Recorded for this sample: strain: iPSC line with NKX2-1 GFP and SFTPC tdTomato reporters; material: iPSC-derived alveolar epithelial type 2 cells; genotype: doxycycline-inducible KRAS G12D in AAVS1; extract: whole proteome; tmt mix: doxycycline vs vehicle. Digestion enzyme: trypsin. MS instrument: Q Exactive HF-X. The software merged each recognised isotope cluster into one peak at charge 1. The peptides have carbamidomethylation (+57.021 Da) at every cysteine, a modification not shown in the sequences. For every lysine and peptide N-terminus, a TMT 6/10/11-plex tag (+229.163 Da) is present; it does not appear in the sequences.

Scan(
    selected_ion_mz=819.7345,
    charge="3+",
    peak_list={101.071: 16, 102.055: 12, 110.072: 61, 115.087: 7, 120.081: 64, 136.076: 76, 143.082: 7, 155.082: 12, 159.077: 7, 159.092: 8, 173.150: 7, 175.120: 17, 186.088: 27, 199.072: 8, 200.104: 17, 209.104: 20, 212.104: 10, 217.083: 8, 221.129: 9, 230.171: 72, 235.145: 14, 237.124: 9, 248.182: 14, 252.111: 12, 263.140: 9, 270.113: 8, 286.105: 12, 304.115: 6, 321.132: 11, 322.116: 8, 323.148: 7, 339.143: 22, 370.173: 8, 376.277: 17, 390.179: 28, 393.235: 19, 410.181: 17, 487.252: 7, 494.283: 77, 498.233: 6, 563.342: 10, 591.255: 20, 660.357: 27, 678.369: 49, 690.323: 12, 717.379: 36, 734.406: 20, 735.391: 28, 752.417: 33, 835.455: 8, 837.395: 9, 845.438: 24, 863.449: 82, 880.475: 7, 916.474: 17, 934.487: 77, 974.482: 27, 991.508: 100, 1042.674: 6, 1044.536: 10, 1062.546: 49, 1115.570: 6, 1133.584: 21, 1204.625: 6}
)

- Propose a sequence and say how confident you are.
  YTPSGQAGAAASESLFVSNHAY
Confidence in the match: high

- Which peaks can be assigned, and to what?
  991.508,b8
863.449,b6
934.487,b7
494.283,b2
136.076,immonium Y
230.171,whole tag
120.081,immonium F
110.072,immonium H
678.369,b4
1062.546,b9
717.379,b5-H2O
390.179,y3
735.391,b5
974.482,b8-NH3
660.357,b4-H2O
186.088,GQ internal
845.438,b6-H2O
339.143,SNH internal
1133.584,b10
591.255,y5
209.104,HA internal
393.235,b1
916.474,b7-H2O
410.181,SNHA internal
200.104,QA internal
101.071,immonium Q
286.105,SES-H2O internal
102.055,immonium E
252.111,NH internal
690.323,y6
321.132,SNH-H2O internal
563.342,a3
1044.536,b9-H2O
837.395,y7
217.083,SE internal
835.455,a6
199.072,SE-H2O internal
370.173,PSGQ internal
115.087,AA-CO internal
143.082,AA internal
159.077,AS internal
323.148,NHA internal
1115.570,b10-H2O
304.115,SES internal
498.233,PSGQAG internal
1204.625,b11